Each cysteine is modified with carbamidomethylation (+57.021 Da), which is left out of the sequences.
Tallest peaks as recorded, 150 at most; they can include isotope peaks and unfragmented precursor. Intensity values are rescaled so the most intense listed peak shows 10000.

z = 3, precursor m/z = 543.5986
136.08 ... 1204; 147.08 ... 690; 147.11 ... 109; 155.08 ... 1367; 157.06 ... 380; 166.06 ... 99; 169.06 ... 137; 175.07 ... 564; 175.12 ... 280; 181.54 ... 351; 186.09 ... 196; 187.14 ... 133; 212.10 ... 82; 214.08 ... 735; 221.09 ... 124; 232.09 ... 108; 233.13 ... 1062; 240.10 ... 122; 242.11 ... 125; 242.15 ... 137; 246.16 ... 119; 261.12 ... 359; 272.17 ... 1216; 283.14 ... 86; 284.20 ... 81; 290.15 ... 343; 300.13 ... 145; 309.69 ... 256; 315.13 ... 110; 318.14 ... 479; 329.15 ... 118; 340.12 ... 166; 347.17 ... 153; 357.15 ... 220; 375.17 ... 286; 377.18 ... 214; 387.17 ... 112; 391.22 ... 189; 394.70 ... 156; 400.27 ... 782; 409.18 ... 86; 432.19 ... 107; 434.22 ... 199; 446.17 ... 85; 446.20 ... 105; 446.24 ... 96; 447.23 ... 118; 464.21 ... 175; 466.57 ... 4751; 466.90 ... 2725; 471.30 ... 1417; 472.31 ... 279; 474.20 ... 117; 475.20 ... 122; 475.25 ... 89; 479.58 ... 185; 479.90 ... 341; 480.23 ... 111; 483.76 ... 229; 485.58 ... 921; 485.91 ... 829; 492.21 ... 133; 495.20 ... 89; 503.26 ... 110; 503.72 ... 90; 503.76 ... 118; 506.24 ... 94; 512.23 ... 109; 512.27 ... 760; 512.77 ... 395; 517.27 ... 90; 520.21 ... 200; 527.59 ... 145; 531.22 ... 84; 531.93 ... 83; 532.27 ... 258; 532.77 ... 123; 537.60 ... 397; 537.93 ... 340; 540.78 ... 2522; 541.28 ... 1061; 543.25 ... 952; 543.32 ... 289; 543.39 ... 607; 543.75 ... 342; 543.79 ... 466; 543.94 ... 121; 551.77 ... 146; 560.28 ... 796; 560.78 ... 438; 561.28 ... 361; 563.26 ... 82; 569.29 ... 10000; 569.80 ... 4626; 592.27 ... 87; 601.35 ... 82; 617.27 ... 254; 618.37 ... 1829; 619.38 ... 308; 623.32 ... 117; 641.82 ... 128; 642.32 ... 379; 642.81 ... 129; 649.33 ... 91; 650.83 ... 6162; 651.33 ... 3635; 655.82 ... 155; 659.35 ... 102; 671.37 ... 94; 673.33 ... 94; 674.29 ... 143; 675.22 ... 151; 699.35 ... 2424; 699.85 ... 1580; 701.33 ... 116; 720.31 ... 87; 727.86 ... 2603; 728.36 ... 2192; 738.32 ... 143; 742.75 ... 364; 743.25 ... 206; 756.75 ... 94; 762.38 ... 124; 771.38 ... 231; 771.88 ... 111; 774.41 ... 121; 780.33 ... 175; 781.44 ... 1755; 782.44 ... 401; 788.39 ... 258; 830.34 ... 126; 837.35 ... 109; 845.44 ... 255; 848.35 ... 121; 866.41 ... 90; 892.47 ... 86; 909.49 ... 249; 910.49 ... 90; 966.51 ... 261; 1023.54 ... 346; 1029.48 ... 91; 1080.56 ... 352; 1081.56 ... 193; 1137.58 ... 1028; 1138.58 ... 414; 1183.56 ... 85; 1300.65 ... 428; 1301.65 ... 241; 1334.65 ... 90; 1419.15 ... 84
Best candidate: SSGPYGGGGQYFAKPR
Estimated confidence: 0.99
Other contenders: none
Modified residues: none | Precursor mass error: -0.2 ppm | Share of listed intensity explained: 84% | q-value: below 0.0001 | Neutral mass: 1627.774 Da | Order not shown by the fragments: none
Peak annotations: 136.08 imm. Y, 147.08 a2, 155.08 int GP, 157.06 b2-18, 175.07 b2, 175.12 y1, 186.09 int GQ, 214.08 b3-18, 221.09 int YG, 232.09 b3, 233.13 int PY-28, 242.11 int SGP, 261.12 int PY, 272.17 y2, 300.13 int GGGQ, 309.69 y5(2+), 318.14 int GPY, 329.15 b4, 375.17 int GPYG, 391.22 y6(2+), 400.27 y3, 432.19 int PYGGG, 464.21 a5, 466.57 y13(3+), 466.90 y13(3+)+i, 471.30 y4, 472.31 y4+i, 474.20 b5-18, 475.25 y8-17(2+), 483.76 y8(2+), 485.58 y14(3+), 485.91 y14(3+)+i, 492.21 b5, 503.76 y9-17(2+), 512.27 y9(2+), 512.77 y9(2+)+i, 531.22 b6-18, 532.27 y10-17(2+), 532.77 y10-17(2+)+i, 537.60 precursor-18(3+), 537.93 precursor-18(3+)+i, 540.78 y10(2+), 541.28 y10(2+)+i, 569.29 y11(2+), 569.80 y11(2+)+i, 601.35 y5-17, 618.37 y5, 619.38 y5+i, 642.32 y12-17(2+), 642.81 y12-17(2+)+i, 650.83 y12(2+), 651.33 y12(2+)+i, 699.35 y13(2+), 699.85 y13(2+)+i, 727.86 y14(2+), 728.36 y14(2+)+i, 762.38 y15-18(2+), 771.38 y15(2+), 771.88 y15(2+)+i, 781.44 y6, 782.44 y6+i, 830.34 b10-18, 848.35 b10, 892.47 y7-17, 909.49 y7, 910.49 y7+i, 966.51 y8, 1023.54 y9, 1080.56 y10, 1081.56 y10+i, 1137.58 y11, 1138.58 y11+i, 1300.65 y12, 1301.65 y12+i

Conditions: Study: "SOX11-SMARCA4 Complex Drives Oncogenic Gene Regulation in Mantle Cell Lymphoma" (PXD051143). The sample analysed here came from Homo sapiens. Experimental condition: strain: JVM2; material: nuclear protein extract; genotype: BioID2 only (control); treatment: doxycycline 0.1 ug/mL and biotin 50 uM; time: 24 h; extract: streptavidin pull-down of biotinylated proteins. The proteins had been digested by trypsin. Spectra were acquired by HCD fragmentation; the instrument was Orbitrap Fusion Lumos.